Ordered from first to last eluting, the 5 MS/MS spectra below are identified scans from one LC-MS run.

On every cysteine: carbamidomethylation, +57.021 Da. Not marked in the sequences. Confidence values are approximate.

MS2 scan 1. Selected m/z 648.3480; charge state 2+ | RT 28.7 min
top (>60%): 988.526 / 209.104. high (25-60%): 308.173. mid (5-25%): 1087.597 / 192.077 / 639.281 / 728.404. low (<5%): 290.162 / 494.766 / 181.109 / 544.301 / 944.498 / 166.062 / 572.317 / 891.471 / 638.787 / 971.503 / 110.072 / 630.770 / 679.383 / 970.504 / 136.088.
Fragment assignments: 572.317 is y5, 728.404 is y7, 891.471 is y8, 988.526 is y9, 494.766 is y9 2+, 1087.597 is y10, 544.301 is y10 2+, 209.104 is b2, 308.173 is b3, 971.503 is y9-NH3, 290.162 is b3-H2O, 181.109 is a2, 110.072 is H immonium
Peptide call: AHVPYGVAQTPR
Match probability: 0.90
Calculated monoisotopic mass: 1294.6782 Da | Matched intensity: 91% | Precursor neutral mass: 1294.681 Da

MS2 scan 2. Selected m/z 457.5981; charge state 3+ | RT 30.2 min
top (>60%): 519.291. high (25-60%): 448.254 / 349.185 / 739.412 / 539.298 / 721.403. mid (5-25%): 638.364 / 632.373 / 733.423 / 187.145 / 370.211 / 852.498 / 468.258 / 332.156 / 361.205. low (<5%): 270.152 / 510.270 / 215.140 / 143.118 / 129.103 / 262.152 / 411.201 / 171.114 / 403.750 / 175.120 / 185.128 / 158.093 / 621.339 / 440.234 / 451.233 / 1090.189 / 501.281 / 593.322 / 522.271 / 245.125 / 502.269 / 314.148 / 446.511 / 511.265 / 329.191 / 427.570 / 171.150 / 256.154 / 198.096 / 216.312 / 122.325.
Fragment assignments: 175.120 is y1, 262.152 is y2, 349.185 is y3, 448.254 is y4, 519.291 is y5, 632.373 is y6, 733.423 is y7, 468.258 is b4, 539.298 is b5, 270.152 is b5 2+, 638.364 is b6, 739.412 is b7, 370.211 is b7 2+, 852.498 is b8, 158.093 is y1-NH3, 245.125 is y2-NH3, 332.156 is y3-NH3, 501.281 is y5-H2O, 502.269 is y5-NH3, 451.233 is b4-NH3, 522.271 is b5-NH3, 621.339 is b6-NH3, 721.403 is b7-H2O, 361.205 is b7-H2O 2+, 143.118 is int. AV-CO, 171.114 is int. AV, 185.128 is int. IA, 187.145 is int. TI-CO, 215.140 is int. TI, 314.148 is int. QNA, 411.201 is int. PQNA, 510.270 is int. PQNAV
Peptide call: KPQNAVTIAVSSR
Match probability: 0.99
Calculated monoisotopic mass: 1369.7678 Da | Matched intensity: 94% | Precursor neutral mass: 1369.772 Da

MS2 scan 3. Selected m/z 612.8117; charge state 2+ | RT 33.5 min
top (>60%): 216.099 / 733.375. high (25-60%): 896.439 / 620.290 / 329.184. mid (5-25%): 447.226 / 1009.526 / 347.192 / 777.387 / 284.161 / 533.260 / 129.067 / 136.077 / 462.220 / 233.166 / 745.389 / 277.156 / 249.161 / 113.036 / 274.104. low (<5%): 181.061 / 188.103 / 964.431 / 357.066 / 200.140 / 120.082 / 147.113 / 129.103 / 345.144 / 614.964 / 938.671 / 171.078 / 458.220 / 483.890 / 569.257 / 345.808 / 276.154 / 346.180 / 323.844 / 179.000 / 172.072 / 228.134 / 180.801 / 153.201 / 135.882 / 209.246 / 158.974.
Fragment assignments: 147.113 is y1, 276.154 is y2, 347.192 is y3, 462.220 is y4, 533.260 is y5, 620.290 is y6, 733.375 is y7, 896.439 is y8, 1009.526 is y9, 216.099 is b2, 329.184 is b3, 129.103 is y1-H2O, 745.389 is b7-H2O, 188.103 is a2, 200.140 is int. NL-CO, 228.134 is int. NL, 249.161 is int. LY-CO, 274.104 is int. SAD, 277.156 is int. LY, 345.144 is int. SADA, 136.077 is Y immonium
Peptide call: TNLYLSADAEK
Match probability: 0.99
Calculated monoisotopic mass: 1223.6034 Da | Matched intensity: 76% | Precursor neutral mass: 1223.609 Da

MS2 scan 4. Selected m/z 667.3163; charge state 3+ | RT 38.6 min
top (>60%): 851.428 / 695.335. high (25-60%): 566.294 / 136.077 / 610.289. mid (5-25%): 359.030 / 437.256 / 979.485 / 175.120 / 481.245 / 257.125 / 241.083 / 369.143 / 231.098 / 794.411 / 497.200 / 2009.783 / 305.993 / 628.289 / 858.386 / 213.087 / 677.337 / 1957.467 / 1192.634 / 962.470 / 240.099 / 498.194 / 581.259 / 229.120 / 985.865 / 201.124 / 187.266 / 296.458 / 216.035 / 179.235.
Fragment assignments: 175.120 is y1, 437.256 is y3, 566.294 is y4, 695.335 is y5, 794.411 is y6, 851.428 is y7, 979.485 is y8, 628.289 is b5, 677.337 is y5-H2O, 962.470 is y8-NH3, 481.245 is y8-H2O 2+, 241.083 is b2-H2O, 369.143 is b3-H2O, 497.200 is b4-H2O, 610.289 is b5-H2O, 231.098 is a2, 201.124 is int. VE-CO, 229.120 is int. VE, 257.125 is int. QQ, 136.077 is Y immonium
Peptide call: EEQQIYTEQGVEEYVR
Match probability: 0.99
Calculated monoisotopic mass: 1998.9171 Da | Matched intensity: 76% | Precursor neutral mass: 1998.927 Da

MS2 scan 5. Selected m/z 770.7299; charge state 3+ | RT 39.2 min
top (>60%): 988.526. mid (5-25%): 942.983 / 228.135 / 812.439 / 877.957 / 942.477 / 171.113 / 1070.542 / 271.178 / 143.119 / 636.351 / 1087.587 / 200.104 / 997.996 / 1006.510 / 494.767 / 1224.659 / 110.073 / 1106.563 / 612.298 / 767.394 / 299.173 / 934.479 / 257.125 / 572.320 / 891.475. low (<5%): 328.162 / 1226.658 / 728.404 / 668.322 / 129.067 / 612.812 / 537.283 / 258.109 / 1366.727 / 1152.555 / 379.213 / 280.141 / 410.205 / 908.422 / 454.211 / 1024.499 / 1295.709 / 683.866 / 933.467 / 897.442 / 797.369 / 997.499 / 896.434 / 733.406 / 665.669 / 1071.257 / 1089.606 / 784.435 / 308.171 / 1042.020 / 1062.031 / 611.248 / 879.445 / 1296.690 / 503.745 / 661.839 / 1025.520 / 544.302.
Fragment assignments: 572.320 is y5, 728.404 is y7, 891.475 is y8, 988.526 is y9, 494.767 is y9 2+, 1087.587 is y10, 544.302 is y10 2+, 1224.659 is y11, 1295.709 is y12, 1366.727 is y13, 683.866 is y13 2+, 733.406 is y14 2+, 812.439 is y16 2+, 877.957 is y17 2+, 942.477 is y18 2+, 1006.510 is y19 2+, 1042.020 is y20 2+, 1070.542 is y21 2+, 171.113 is b2, 228.135 is b3, 299.173 is b4, 612.298 is b13 2+, 661.839 is b14 2+, 933.467 is y18-H2O 2+, 997.499 is y19-H2O 2+, 997.996 is y19-NH3 2+, 1062.031 is y21-NH3 2+, 410.205 is b5-NH3, 143.119 is a2, 271.178 is a4, 129.067 is int. AG, 200.104 is int. AQ, 257.125 is int. GAQ, 258.109 is int. QE, 280.141 is int. AAH, 308.171 is int. AHV, 328.162 is int. AGAQ, 379.213 is int. VAAH, 110.073 is H immonium, 942.983 is y18 2+ isotope
Peptide call: VAGAQEMGTVAAHVPYGVAQTPR
Match probability: 0.99
Calculated monoisotopic mass: 2309.1586 Da | Matched intensity: 83% | Precursor neutral mass: 2309.168 Da

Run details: Organism of origin: Homo sapiens. Fragmentation = HCD.